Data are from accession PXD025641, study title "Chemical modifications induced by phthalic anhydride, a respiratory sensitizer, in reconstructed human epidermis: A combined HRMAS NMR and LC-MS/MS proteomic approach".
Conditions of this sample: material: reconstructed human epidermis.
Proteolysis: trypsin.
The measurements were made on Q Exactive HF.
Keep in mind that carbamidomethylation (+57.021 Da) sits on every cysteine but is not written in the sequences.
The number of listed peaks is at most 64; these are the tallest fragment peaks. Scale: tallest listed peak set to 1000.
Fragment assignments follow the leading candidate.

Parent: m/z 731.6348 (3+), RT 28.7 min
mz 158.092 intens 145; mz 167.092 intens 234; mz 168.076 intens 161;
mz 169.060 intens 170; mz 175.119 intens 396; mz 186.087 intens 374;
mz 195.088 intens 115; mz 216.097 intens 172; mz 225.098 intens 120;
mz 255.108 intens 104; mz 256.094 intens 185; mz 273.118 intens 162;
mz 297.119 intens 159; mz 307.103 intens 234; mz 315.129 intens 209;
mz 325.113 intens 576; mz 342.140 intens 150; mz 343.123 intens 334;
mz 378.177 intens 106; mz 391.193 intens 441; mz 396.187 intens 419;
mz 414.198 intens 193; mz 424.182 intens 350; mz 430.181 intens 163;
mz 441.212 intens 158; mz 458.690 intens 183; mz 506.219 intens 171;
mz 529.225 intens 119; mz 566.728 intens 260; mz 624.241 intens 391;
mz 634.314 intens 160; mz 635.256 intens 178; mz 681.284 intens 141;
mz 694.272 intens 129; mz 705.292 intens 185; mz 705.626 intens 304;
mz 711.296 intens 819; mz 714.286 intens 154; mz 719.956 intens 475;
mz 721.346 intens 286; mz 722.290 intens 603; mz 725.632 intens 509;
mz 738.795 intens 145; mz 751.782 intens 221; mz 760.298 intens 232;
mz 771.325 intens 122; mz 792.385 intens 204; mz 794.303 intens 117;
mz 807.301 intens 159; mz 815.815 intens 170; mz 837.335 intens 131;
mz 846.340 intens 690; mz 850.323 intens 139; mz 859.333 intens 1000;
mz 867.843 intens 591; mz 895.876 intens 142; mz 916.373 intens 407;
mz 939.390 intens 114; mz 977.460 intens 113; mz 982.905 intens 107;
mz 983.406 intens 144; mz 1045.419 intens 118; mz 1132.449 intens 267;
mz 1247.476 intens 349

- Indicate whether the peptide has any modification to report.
  Yes, it carries citrullination on R9.

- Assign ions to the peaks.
  175.119 [y1], 391.193 [y3], 506.219 [y4], 635.256 [y5], 722.290 [y6], 430.181 [y7++], 916.373 [y8], 458.690 [y8++], 1045.419 [y9], 1132.449 [y10], 566.728 [y10++], 1247.476 [y11], 624.241 [y11++], 760.298 [y13++], 867.843 [y15++], 186.087 [b2], 273.118 [b3], 694.272 [y12-NH3++], 751.782 [y13-NH3++], 815.815 [y14-NH3++], 859.333 [y15-NH3++], 168.076 [b2-H2O], 169.060 [b2-NH3], 255.108 [b3-H2O], 256.094 [b3-NH3], 342.140 [b4-H2O], 343.123 [b4-NH3], 441.212 [b5-H2O], 529.225 [b6-NH3], 771.325 [b8-H2O], 158.092 [a2], 725.632 [p-H2O+++], 167.092 [internal GH-CO], 195.088 [internal GH], 216.097 [internal SQ], 225.098 [internal HS]

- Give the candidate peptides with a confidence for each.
  QGSSVSQDR(cit)DSEGHSEDSER
Est. probability: 90%

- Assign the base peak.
  The m/z 859.333 peak is y15-NH3++, meaning the last 15 residues (SQDRDSEGHSEDSER), charge 2+ after loss of ammonia.